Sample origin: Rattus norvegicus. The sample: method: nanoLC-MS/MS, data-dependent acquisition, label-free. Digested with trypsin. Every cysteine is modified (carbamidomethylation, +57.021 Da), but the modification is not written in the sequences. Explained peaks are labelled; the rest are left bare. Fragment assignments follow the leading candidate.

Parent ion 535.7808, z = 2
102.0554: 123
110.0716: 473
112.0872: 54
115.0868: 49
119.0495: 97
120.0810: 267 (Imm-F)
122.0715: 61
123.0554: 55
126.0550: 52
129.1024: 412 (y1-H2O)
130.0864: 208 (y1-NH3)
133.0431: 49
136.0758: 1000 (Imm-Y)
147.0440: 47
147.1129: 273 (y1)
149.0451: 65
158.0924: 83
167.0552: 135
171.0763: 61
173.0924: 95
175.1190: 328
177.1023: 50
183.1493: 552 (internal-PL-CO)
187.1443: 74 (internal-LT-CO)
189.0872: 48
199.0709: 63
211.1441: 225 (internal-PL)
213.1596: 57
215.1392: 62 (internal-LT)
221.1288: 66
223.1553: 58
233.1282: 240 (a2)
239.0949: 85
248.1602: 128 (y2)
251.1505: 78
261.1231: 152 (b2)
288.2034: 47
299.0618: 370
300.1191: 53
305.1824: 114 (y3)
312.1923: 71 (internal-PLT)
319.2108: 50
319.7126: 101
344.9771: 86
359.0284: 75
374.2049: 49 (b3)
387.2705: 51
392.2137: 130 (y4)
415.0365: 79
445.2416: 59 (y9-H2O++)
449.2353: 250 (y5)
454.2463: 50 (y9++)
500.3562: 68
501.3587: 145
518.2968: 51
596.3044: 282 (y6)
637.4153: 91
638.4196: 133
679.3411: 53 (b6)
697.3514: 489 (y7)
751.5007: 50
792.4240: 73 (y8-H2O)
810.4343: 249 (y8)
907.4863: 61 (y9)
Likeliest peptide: YPLTFGSGTK 99%
Chemical formula: C50H75N11O15 | Error: +2.5 ppm | Matched intensity: 59% | Bond coverage: 9 of 9 | Protein match: Anti-F4/80 kappa light chain variable region (A0A142BM04) | Species: Rattus norvegicus | Residues the ladder does not order: none